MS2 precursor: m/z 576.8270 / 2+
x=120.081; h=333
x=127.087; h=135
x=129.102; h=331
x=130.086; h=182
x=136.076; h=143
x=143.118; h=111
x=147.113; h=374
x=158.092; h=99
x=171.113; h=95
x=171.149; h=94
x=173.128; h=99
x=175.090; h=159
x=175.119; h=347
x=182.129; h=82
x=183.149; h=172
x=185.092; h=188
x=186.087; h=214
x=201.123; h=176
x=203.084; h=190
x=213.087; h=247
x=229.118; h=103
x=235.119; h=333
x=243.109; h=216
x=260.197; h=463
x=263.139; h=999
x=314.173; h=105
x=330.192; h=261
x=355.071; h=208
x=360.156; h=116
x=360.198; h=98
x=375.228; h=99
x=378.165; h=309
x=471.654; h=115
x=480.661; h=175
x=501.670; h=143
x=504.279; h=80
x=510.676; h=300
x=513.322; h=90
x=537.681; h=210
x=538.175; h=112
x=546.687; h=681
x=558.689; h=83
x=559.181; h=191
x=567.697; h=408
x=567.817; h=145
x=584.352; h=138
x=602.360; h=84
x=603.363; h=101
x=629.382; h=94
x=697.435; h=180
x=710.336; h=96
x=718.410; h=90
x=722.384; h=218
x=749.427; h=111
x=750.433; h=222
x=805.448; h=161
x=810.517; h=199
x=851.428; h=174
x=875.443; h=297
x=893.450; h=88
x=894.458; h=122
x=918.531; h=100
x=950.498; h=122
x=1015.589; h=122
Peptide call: HPLSVMLDLK
How sure: secure, 99%
Modified residues: none
Monoisotopic mass: 1151.6373 Da
Error: +1.9 ppm
Share of listed intensity explained: 25%
Bond coverage: 7 of 9
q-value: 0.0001
Protein: THO complex subunit 5 (THOC5, Q13769)
Residues: 344-353
Neutral mass: 1151.639 Da
Order not shown by the fragments: V5-L7
Peak annotations:
129.102  y1-H2O
130.086  y1-NH3
147.113  y1
235.119  b2
260.197  y2
330.192  b3-H2O
360.156  MLD internal
375.228  y3
567.817  p-H2O^2
718.410  y6
805.448  y7
875.443  b8-H2O
893.450  b8
918.531  y8
1015.589  y9
Further peaks fit a co-eluting peptide: NAGVILAPLQR (2+), giving y1 175.119, b2 186.087, b3 243.109, y5 584.352, y6 697.435, y7 810.517

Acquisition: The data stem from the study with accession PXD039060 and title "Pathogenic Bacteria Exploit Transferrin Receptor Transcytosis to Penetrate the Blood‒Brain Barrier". Material from Homo sapiens was analysed. Experimental condition: strain: HBMEC (human brain microvascular endothelial cells). Enzyme used for proteolysis: trypsin. Acquisition details: instrument Q Exactive HF, fragmentation HCD.